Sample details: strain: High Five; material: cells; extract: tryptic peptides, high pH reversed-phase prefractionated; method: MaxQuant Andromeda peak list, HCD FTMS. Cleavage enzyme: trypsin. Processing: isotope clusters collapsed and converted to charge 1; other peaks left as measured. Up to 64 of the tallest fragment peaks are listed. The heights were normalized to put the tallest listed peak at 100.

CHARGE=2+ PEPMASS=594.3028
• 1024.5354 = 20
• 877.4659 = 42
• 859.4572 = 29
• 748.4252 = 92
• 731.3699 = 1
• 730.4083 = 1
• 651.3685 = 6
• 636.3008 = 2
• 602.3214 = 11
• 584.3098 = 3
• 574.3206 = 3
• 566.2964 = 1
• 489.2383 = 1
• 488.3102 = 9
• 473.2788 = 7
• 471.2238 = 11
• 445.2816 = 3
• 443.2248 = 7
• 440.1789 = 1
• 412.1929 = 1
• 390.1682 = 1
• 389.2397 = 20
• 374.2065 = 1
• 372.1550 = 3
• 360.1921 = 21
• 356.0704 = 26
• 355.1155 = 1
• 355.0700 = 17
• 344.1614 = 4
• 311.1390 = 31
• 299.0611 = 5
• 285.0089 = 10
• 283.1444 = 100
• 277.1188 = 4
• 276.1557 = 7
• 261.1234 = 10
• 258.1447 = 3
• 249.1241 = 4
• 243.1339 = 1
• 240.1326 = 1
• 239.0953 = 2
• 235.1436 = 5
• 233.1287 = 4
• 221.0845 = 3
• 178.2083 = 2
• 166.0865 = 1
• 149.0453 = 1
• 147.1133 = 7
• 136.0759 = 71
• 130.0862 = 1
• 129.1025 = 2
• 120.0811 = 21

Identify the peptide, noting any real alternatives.
YFEPYVLEK
Confidence in the match: 0.99

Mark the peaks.
147.11 = y1 +K, 276.16 = y2 +E, 389.24 = y3 +L, 488.31 = y4 +V, 651.37 = y5 +Y, 748.43 = y6 +P, 877.47 = y7 +E, 1024.54 = y8 +F, 311.14 = b2 +YF, 440.18 = b3 +E, 129.10 = y1-H2O, 130.09 = y1-NH3, 258.14 = y2-H2O, 730.41 = y6-H2O, 859.46 = y7-H2O, 283.14 = a2, 233.13 = internal PY-CO, 243.13 = internal LE, 249.12 = internal FE-CO, 261.12 = internal PY, 277.12 = internal FE, 360.19 = internal PYV, 372.16 = internal EPY-H2O, 390.17 = internal EPY, 473.28 = internal PYVL, 489.24 = internal EPYV, 602.32 = internal PYVLE, 120.08 = imm F, 136.08 = imm Y

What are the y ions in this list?
y1, y2, y3, y4, y5, y6, y7 and y8.

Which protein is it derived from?
Ribonuclease H2 subunit C (LOC113508881, A0A7E5X5H5, Trichoplusia ni), residues 40 to 48.